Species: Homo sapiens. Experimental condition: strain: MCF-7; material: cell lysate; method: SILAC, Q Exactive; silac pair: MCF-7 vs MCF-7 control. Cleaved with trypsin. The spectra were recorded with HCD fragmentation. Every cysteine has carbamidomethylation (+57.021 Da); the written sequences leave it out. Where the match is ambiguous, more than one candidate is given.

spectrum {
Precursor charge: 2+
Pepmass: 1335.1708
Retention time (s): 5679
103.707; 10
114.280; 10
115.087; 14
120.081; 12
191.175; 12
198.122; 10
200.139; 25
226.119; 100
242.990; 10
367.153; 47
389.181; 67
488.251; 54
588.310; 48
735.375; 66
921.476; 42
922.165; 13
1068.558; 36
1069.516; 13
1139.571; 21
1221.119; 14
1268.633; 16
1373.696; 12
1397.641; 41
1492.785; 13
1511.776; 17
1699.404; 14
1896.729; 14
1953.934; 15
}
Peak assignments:
F immonium: 120.081
a2: 200.139
int(PQY): 389.181
int(PQYV): 488.251
y5: 588.310
y6: 735.375
y8: 921.476
y9: 1068.558
y10: 1139.571
y21++: 1221.119
y11: 1268.633
y17: 1953.934
Best candidate: NLPQYVSNELLEEAFSVFGQVER isolated at M+1 (90%)
Mods: none | Explained intensity: 54% | Neutral mass: 2668.327 Da (M+1 peak)